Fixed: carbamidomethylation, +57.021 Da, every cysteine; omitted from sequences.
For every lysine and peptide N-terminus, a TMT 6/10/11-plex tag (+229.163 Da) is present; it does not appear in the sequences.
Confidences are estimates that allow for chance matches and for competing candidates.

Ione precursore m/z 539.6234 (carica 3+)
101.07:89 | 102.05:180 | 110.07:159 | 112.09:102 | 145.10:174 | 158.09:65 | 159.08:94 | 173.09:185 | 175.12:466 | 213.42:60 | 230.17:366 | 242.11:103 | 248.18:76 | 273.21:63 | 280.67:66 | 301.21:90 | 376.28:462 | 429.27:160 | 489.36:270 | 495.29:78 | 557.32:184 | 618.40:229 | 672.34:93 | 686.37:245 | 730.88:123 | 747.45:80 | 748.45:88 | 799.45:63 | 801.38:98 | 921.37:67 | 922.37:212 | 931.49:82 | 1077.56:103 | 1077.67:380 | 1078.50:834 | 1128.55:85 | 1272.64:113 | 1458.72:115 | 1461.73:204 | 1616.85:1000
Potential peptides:
#1 AQQELEEQTRR | 0.99
Molecular formula: C63[13C]4H114N21[15N]O24; Monoisotopic mass: 1615.8481 Da; Intensity explained: 44%; Protein match: Moesin (MSN, P26038); Position in protein: 361-371; Measured neutral mass: 1615.848 Da; Stretches of unproven order: Q8-R10
Peak annotations: {"175.12": "y1", "280.67": "y4²⁺", "931.49": "y7", "301.21": "b1", "429.27": "b2", "557.32": "b3", "686.37": "b4", "799.45": "b5", "158.09": "y1-NH3", "672.34": "y5-NH3", "801.38": "y6-NH3", "273.21": "a1", "1616.85": "precursor", "101.07": "imm Q", "102.05": "imm E", "112.09": "imm R-NH3", "230.17": "tag ion"}

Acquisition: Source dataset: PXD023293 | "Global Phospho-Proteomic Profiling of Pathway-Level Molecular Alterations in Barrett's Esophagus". The sample comes from Homo sapiens. Proteolysis: trypsin. The data come from Q Exactive HF-X. Where isotope peaks gave a fragment's charge, it was converted to its singly charged m/z.